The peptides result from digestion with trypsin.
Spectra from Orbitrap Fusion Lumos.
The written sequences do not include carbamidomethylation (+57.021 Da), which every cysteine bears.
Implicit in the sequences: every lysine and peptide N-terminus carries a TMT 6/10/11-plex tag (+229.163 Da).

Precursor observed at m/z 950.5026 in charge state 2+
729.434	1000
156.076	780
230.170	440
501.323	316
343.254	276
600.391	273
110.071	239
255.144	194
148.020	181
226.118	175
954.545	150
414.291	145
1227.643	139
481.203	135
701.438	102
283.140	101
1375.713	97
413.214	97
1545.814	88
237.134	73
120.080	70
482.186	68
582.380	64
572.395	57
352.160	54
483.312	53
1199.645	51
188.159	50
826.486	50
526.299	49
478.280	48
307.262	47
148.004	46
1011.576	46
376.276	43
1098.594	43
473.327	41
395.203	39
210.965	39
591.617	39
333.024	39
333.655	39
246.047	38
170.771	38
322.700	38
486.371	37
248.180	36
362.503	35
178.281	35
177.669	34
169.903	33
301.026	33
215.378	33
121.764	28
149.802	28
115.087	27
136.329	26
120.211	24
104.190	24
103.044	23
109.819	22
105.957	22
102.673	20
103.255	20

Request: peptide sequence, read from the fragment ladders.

The precursor m/z of 950.5026 at charge 2+ translates to a neutral mass of 1898.991 Da.

The y ions, taken from the C-terminus, build up from water plus a proton (19.018):
y1 156.076: +137.058 = H
y2 255.144: +99.068 = V
y4 413.214: +158.070 = maybe A + S, or G + T; order not shown
y5 526.299: +113.085 = L/I
From the last y ion to the whole peptide (MH+): 1373.70 = a gap (residues unknown)

b series | from N-terminus | start H+ (1.007):
b1 343.254: +342.247 = L/I with the terminal +229.16
b2 414.291: +71.037 = A
b3 501.323: +87.032 = S
b4 600.391: +99.068 = V
b5 729.434: +129.043 = E
b6 826.486: +97.052 = P
b7 954.545: +128.059 = Q
b8 1011.576: +57.031 = G
b9 1098.594: +87.018 = S
b10 1227.643: +129.049 = E

From b 1227.643, y 526.299 and the neutral mass: 147.06 = F

Result: LASVEPQGSEFL<gap 158.070>VH, incomplete where a mass is shown. Read L as L or I.

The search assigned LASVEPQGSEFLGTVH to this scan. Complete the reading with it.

158.070 Da is GT, whose residues add up to 158.069.
The whole peptide comes to 1898.994 Da, against 1898.991 measured.

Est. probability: 99%
Ions assigned:
- 156.076: y1 +H
- 255.144: y2 +V
- 413.214: y4 +GT
- 526.299: y5 +L
- 343.254: b1 +L
- 414.291: b2 +A
- 501.323: b3 +S
- 600.391: b4 +V
- 729.434: b5 +E
- 826.486: b6 +P
- 954.545: b7 +Q
- 1011.576: b8 +G
- 1098.594: b9 +S
- 1227.643: b10 +E
- 237.134: y2-H2O
- 395.203: y4-H2O
- 483.312: b3-H2O
- 582.380: b4-H2O
- 473.327: a3
- 572.395: a4
- 701.438: a5
- 1199.645: a10
- 226.118: internal PQ
- 283.140: internal PQG
- 110.071: imm. H
- 120.080: imm. F
- 230.170: cleaved tag